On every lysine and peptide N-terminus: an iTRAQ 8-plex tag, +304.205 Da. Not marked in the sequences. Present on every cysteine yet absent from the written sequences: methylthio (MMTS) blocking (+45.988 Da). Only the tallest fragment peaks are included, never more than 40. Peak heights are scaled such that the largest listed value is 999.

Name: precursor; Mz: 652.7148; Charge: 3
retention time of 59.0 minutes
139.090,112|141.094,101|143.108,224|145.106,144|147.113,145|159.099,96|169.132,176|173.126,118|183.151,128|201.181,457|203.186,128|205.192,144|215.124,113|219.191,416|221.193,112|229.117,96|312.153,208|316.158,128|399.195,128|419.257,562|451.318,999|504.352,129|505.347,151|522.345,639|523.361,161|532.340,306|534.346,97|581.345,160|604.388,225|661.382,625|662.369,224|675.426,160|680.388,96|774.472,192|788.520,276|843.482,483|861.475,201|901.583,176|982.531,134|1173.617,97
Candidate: NLEISIDTLMAK (confidence 99%)
PTMs: only the fixed ones
Chemical formula: C72[13C]14H150N20[15N]2O26S
Matched intensity: 38%
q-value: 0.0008
Organism: Homo sapiens
Stretches of unproven order: S5-A11
Assignments:
m/z 229.12: internal-ID
m/z 419.26: b1
m/z 451.32: y1
m/z 504.35: a2
m/z 532.34: b2
m/z 661.38: b3
m/z 774.47: b4
m/z 843.48: b5-H2O
m/z 1173.62: b8-NH3

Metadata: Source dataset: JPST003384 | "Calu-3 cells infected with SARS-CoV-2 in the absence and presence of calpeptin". Sampled organism(s): Homo sapiens. Experimental condition: strain: Calu-3; material: cells. The proteins had been digested by trypsin. Instrument of acquisition: TripleTOF 5600.